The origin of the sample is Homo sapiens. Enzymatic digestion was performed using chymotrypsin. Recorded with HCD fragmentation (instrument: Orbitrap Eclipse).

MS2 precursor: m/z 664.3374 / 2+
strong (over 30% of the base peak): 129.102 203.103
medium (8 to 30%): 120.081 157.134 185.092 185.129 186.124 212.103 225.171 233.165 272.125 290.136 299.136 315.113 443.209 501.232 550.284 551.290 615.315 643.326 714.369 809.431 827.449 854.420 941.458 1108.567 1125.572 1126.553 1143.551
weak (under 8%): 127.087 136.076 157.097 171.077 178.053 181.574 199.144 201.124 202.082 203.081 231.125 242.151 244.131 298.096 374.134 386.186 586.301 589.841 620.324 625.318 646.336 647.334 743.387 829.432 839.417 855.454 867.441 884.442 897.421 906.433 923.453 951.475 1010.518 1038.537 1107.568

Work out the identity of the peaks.
y2 +PS	203.103
y3 +S	290.136
y5 +PN	501.232
y8 +KSL	829.432
y11 +GPC[Carbamidomethyl]	1143.551
b2 +AI	185.129
b3 +G	242.151
b7	714.369
b8 +L	827.449
b10 +PN	1038.537
b11 +S	1125.572
y2-H2O	185.092
y3-H2O	272.125
b8-H2O	809.431
b11-H2O	1107.568
a2	157.134
int. SL	201.124
int. NS	202.082
int. PN	212.103
int. PNS	299.136
int. GPC[Carbamidomethyl]	315.113
int. PC[Carbamidomethyl]K	386.186
int. GPC[Carbamidomethyl]K	443.209
int. PC[Carbamidomethyl]KSL	586.301

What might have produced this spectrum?
  AIGPC[Carbamidomethyl]KSLPNSPS (0.99)